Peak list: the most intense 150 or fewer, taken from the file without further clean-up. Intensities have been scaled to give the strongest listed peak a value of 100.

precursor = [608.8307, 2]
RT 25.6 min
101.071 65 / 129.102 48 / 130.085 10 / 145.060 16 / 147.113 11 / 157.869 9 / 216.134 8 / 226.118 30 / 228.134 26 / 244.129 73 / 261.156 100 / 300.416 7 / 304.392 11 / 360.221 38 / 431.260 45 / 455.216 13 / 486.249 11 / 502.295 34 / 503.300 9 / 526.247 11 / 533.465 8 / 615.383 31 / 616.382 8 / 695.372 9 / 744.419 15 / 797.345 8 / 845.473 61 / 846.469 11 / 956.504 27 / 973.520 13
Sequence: SGVQTELAAVNK (confidence 99%)
Elemental formula: C51H89N15O19 | Monoisotopic mass: 1215.6459 Da | Precursor error: +0.8 ppm | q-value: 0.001 | Measured neutral mass: 1215.647 Da
Annotated peaks: 147.11 is y1 +K | 261.16 is y2 +N | 360.22 is y3 +V | 431.26 is y4 +A | 502.30 is y5 +A | 615.38 is y6 +L | 744.42 is y7 +E | 845.47 is y8 +T | 973.52 is y9 +Q | 145.06 is b2 +SG | 244.13 is b3 +V | 956.50 is b10 | 129.10 is y1-H2O | 130.09 is y1-NH3 | 226.12 is b3-H2O | 455.22 is b5-H2O | 216.13 is a3 | 228.13 is internal-VQ | 101.07 is immonium Q | 503.30 is y5 isotope | 616.38 is y6 isotope

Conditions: Organism of origin: Prorocentrum donghaiense. The sample: material: cells (field phytoplankton); setting: coastal sea, dinoflagellate bloom area; extract: tryptic peptides, high-pH reversed-phase fraction. Peptides were generated by digestion with trypsin. The instrument in this experiment was Q Exactive HF; ions were fragmented by HCD.